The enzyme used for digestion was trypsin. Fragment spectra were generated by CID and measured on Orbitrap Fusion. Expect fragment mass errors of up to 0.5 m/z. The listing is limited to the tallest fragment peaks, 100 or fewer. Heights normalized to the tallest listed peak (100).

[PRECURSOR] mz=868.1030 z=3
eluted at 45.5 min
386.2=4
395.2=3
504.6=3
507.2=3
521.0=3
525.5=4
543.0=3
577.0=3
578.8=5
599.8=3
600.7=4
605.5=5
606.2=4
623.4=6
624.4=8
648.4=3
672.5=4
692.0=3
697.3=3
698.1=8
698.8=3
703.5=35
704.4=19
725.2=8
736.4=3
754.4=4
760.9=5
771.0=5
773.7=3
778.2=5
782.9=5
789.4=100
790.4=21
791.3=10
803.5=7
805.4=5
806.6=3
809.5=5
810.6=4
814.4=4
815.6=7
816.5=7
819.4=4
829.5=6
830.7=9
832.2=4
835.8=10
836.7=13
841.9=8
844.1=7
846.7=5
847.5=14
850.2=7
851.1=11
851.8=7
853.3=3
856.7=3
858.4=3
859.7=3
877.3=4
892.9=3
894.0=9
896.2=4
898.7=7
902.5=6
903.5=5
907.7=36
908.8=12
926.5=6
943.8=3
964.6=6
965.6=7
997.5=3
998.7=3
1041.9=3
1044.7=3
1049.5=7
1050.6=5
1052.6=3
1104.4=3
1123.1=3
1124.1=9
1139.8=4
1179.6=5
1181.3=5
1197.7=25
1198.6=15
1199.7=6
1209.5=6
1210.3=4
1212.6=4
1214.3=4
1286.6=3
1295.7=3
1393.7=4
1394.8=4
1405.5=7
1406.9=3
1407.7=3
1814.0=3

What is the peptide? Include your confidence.
IKDYPTHAASLPVC(cam)M(ox)IPNC(cam)AATR (99%)

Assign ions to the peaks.
y7 789.4; y8 902.5; y9 1049.5; y10 1209.5; y12++ 703.5; y14++ 803.5; y21++ 1181.3; b8 926.5; b9 997.5; b11 1197.7; b13 1393.7; b15++ 851.1; b16 1814.0; b16++ 907.7; y22+++ or y15-NH3++ 830.7; y7 isotope 790.4; y9 isotope 1050.6; b11 isotope 1198.6; b13 isotope 1394.8

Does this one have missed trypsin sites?
1, C-terminal to K2.

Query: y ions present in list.
y7, y8, y9, y10, y12, y14 and y21.

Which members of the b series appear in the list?
b8, b9, b11, b13, b15 and b16.